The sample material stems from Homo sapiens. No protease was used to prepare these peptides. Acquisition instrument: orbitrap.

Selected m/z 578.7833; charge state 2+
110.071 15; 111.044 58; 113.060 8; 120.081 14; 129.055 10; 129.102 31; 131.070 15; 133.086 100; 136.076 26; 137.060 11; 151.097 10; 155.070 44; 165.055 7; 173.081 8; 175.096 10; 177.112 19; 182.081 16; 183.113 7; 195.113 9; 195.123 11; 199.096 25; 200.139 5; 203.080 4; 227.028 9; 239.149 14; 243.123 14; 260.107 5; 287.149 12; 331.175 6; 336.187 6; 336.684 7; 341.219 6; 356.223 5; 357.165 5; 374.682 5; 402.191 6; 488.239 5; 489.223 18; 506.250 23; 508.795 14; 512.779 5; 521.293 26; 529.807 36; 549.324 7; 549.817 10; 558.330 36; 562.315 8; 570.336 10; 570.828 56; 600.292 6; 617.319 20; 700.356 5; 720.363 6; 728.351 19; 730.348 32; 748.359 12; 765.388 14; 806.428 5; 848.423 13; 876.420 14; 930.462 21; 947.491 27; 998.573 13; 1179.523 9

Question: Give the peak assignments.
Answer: b6-H2O at 730.35, imm(Y) at 136.08, b5 at 617.32, b4 at 489.22, y1 at 182.08, b7 at 876.42, a7 at 848.42, b6 at 748.36, b5-NH3 at 600.29, a6 at 720.36, b3 at 402.19, b6^2 at 374.68

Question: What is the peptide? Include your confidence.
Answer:
  RMNSKMQVY	99%

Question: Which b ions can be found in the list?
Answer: b3, b4, b5, b6 and b7.

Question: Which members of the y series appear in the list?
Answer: y1.